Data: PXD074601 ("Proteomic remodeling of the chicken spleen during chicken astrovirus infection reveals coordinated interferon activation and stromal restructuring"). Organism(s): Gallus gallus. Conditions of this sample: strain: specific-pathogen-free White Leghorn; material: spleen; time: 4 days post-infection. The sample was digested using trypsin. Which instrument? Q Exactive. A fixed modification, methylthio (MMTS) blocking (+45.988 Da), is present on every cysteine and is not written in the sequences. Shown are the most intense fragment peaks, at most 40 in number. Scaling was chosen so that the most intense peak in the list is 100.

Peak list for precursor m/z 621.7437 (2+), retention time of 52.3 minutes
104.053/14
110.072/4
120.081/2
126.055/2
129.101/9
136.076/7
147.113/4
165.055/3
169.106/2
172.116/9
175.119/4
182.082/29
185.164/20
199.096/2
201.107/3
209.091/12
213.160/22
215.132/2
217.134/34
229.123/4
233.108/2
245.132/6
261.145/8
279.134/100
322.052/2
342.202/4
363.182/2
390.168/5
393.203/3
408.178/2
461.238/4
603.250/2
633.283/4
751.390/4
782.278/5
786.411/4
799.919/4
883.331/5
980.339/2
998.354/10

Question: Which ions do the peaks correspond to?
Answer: 147.113 (y1), 461.238 (y4), 633.283 (y6), 782.278 (y7), 883.331 (y8), 998.354 (y9), 245.132 (b2), 129.101 (y1-18), 980.339 (y9-18), 217.134 (a2), 322.052 (CGD internal), 104.053 (immonium M)

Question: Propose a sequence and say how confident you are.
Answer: MLDTCGDAENK
Confidence: 0.99

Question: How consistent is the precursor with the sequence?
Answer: The calculated value is m/z 621.7436, and the resulting error is +0.2 ppm.

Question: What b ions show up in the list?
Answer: b2.

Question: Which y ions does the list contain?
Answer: y1, y4, y6, y7, y8 and y9.

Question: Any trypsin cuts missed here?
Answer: Zero.